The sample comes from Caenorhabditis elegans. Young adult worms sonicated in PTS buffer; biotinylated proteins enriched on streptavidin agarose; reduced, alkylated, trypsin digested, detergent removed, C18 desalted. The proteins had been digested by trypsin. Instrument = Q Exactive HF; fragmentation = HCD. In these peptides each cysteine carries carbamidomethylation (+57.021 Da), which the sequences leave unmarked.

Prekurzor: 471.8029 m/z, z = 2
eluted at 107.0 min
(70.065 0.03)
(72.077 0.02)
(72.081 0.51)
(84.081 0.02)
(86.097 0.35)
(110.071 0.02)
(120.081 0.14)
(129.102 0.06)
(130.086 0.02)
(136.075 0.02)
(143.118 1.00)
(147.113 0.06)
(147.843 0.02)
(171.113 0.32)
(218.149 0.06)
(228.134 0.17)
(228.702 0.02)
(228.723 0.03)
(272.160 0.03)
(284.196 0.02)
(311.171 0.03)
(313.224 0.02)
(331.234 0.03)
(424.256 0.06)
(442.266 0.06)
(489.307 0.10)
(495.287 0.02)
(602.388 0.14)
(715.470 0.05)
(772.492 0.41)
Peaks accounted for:
  143.118 a2
  72.081 immonium V
  772.492 y8
  86.097 immonium L/I
  171.113 b2
  228.134 b3
  602.388 y6
  489.307 y5
  129.102 y1-H2O
  147.113 y1
  218.149 y2
  715.470 y7
  272.160 int(LSA)
  331.234 y3
  84.081 immonium K-NH3
  284.196 int(GLL)
  130.086 y1-NH3
  313.224 y3-H2O
Rank 1: AVGLLSALAK
Confidence in the match: firm, 99%
Modifications: none
Elemental formula: C43H79N11O12
Precursor error: +0.3 ppm
Explained intensity: 88%
Cleavages seen: 7 of 9
Protein match: K Homology domain-containing protein (vgln-1, Q17832)
Species: Caenorhabditis elegans
Order not shown by the fragments: A1-V2, S6-A7